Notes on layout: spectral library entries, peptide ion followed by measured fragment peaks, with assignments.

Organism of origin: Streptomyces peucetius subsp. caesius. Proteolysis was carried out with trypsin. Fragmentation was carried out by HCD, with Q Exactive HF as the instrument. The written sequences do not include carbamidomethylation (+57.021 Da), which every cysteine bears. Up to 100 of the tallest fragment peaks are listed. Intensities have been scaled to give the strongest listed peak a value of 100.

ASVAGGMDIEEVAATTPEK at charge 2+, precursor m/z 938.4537
1662.754; 6,
1619.755; 15,
1618.772; 26 y16+,
1547.735; 59 y15+,
1491.700; 13,
1490.715; 23 y14+,
1434.670; 6,
1433.689; 15 y13+,
1361.669; 6,
1345.689; 8,
1302.643; 49 y12+,
1233.607; 12,
1232.618; 23,
1187.612; 29 y11+,
1153.580; 13,
1103.569; 28,
1074.530; 64 y10+,
1056.503; 10 y10-H2O+,
1004.502; 51,
973.430; 6,
945.487; 27 y9+,
912.421; 5,
903.454; 18,
902.397; 6,
841.383; 6,
816.448; 27 y8+,
804.386; 39,
772.370; 6,
740.353; 6,
728.342; 5,
717.374; 65 y7+,
689.292; 8 b8+,
684.319; 6,
671.286; 6 b8-H2O+,
659.286; 7,
657.304; 5,
646.329; 54 y6+,
629.283; 5,
575.308; 20 y5+,
560.221; 8,
545.242; 5,
544.260; 6,
500.229; 9,
498.262; 9,
486.211; 5,
485.216; 10,
474.259; 29 y4+,
456.244; 6 y4-H2O+,
445.191; 6,
443.219; 5 b6+,
432.156; 21,
425.219; 5 b6-H2O+,
414.144; 7,
413.167; 12,
373.208; 91 y3+,
368.193; 8 b5-H2O+,
367.198; 7,
361.117; 12 internal-GGMD,
358.160; 7 internal-DIE,
355.194; 10 y3-H2O+,
354.176; 26,
340.199; 8,
329.182; 12 b4+,
328.188; 5,
327.168; 6,
318.094; 9,
317.127; 6 internal-AGGM,
311.169; 5 b4-H2O+,
304.096; 6 internal-GMD,
303.178; 5,
301.508; 8,
301.187; 7 a4+,
300.083; 6,
297.156; 14,
296.161; 6,
284.161; 5,
278.150; 5,
276.157; 6 y2+,
269.124; 9,
258.145; 56 b3+,
257.127; 5,
243.134; 6 internal-IE,
241.132; 13,
240.134; 100 b3-H2O+,
232.141; 30,
227.103; 13 internal-PE,
224.430; 12,
213.159; 5,
201.124; 11,
199.108; 6 internal-TP,
186.088; 8 internal-AGG,
185.165; 14,
185.092; 5,
175.119; 7,
171.113; 8 internal-VA,
159.113; 10,
159.077; 13 b2+,
147.113; 10 y1+,
141.066; 7 b2-H2O+,
129.103; 6 y1-H2O+
Confidence: 0.99